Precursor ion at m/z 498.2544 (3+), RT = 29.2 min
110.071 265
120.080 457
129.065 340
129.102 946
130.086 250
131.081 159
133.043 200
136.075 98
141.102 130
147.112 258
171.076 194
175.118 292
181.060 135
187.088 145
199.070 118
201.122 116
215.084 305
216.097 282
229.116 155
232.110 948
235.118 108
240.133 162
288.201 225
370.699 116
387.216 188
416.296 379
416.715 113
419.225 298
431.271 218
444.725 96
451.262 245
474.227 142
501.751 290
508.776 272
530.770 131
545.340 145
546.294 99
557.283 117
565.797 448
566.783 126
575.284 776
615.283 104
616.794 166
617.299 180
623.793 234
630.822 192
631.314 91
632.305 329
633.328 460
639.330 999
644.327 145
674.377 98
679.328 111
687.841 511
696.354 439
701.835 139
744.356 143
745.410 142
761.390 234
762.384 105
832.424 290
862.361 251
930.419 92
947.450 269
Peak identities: 147.112 y1 +K | 416.296 y3 +IR | 545.340 y4 +E | 674.377 y5 +E | 745.410 y6 +A | 451.262 y7++ +R | 508.776 y8++ +D | 565.797 y9++ +N | 639.330 y10++ +F | 696.354 y11++ +N | 216.097 b2 +TN | 129.102 y1-H2O | 130.086 y1-NH3 | 557.283 y9-NH3++ | 630.822 y10-NH3++ | 687.841 y11-NH3++ | 199.070 b2-NH3 | 120.080 imm F
Rank 1: TNFNDRAEEIRK [very high]
Chemical formula: C62H101N21O22
Theoretical neutral mass: 1491.7430 Da
Mass error: -1.1 ppm
Explained intensity: 39%
Bonds covered: 10 of 11
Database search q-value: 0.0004
Taxon: Mytilus edulis
Residues whose order the peaks leave open: I10-R11
Probably mixed in: C(cam)VGDLDAQSDKQR, charge 3, m/z 497.90; its peaks: 175.118 y1 | 431.271 y3 | 546.294 y4 | 633.328 y5 | 761.390 y6 | 832.424 y7 | 947.450 y8

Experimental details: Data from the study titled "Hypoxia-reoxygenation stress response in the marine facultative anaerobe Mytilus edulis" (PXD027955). This sample is of Mytilus edulis origin. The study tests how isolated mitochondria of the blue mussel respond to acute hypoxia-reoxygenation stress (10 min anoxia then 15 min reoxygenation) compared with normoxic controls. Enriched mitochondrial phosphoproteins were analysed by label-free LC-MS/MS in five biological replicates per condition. Sample conditions: material: digestive gland mitochondria; extract: phosphoprotein enrichment; treatment: normoxic control. The peptides result from digestion with trypsin. Data acquired on Q Exactive.